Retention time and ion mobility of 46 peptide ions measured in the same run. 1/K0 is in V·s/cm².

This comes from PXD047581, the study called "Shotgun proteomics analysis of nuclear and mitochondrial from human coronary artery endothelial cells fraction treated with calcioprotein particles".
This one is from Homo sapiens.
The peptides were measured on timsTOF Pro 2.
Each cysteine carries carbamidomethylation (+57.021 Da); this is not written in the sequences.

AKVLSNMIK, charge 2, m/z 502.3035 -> 1/K0 0.861, RT 13.5 min
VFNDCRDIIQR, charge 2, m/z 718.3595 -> 1/K0 1.016, RT 17.4 min
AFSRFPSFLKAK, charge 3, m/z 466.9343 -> 1/K0 0.769, RT 25.0 min
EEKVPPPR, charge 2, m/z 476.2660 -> 1/K0 0.840, RT 18.5 min
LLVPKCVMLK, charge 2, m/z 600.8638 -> 1/K0 0.908, RT 27.7 min
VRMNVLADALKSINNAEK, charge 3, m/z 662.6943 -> 1/K0 0.968, RT 36.9 min
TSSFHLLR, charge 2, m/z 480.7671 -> 1/K0 0.828, RT 17.0 min
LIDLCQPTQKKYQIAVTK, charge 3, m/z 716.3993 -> 1/K0 0.933, RT 24.7 min
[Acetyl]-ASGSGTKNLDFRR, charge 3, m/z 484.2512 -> 1/K0 0.786, RT 13.0 min
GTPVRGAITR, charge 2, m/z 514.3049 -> 1/K0 0.880, RT 8.6 min
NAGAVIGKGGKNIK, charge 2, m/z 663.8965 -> 1/K0 1.011, RT 8.0 min
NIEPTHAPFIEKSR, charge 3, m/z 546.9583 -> 1/K0 0.808, RT 16.5 min
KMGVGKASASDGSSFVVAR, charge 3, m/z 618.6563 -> 1/K0 0.829, RT 14.8 min
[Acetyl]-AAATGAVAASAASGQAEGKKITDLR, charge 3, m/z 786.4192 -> 1/K0 1.020, RT 28.9 min
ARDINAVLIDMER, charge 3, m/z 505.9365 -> 1/K0 0.810, RT 30.8 min
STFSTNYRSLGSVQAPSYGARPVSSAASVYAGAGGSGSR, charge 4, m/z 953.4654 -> 1/K0 0.998, RT 31.3 min
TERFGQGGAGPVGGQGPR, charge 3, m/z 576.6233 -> 1/K0 0.804, RT 12.0 min
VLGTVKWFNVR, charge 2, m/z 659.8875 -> 1/K0 0.992, RT 32.0 min
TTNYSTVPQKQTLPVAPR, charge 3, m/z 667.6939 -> 1/K0 0.913, RT 20.2 min
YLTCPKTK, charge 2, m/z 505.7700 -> 1/K0 0.860, RT 8.2 min
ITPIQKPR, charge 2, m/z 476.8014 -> 1/K0 0.844, RT 9.0 min
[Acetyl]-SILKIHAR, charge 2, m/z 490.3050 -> 1/K0 0.843, RT 18.5 min
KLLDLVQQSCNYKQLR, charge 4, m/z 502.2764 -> 1/K0 0.824, RT 27.5 min
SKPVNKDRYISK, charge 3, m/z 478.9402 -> 1/K0 0.763, RT 7.4 min
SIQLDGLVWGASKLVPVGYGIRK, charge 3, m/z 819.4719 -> 1/K0 1.093, RT 47.6 min
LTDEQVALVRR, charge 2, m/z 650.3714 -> 1/K0 0.974, RT 16.2 min
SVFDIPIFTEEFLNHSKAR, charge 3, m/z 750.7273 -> 1/K0 0.988, RT 49.4 min
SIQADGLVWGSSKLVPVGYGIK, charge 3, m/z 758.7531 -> 1/K0 0.929, RT 44.0 min
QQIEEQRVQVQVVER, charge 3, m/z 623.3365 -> 1/K0 0.880, RT 18.3 min
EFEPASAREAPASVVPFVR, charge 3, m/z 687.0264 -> 1/K0 0.873, RT 35.4 min
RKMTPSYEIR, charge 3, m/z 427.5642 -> 1/K0 0.770, RT 9.7 min
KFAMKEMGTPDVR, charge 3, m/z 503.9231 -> 1/K0 0.837, RT 15.9 min
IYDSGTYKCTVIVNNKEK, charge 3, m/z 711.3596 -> 1/K0 0.985, RT 14.8 min
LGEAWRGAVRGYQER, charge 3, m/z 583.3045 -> 1/K0 0.881, RT 17.4 min
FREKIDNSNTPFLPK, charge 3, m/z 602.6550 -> 1/K0 0.885, RT 21.9 min
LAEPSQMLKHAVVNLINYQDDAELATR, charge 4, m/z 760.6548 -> 1/K0 0.863, RT 45.8 min
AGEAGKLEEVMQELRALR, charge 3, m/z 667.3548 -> 1/K0 0.938, RT 42.9 min
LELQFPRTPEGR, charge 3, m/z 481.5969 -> 1/K0 0.783, RT 27.6 min
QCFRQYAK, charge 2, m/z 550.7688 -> 1/K0 0.882, RT 8.3 min
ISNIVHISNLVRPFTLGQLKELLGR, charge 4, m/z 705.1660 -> 1/K0 0.978, RT 49.3 min
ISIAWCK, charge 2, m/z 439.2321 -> 1/K0 0.772, RT 20.2 min
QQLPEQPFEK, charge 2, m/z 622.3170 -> 1/K0 0.912, RT 19.9 min
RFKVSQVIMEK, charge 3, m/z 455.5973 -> 1/K0 0.809, RT 16.3 min
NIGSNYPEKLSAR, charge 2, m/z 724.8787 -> 1/K0 1.037, RT 14.5 min
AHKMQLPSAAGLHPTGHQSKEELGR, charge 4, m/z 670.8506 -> 1/K0 0.925, RT 14.5 min
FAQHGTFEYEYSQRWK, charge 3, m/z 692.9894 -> 1/K0 0.930, RT 21.1 min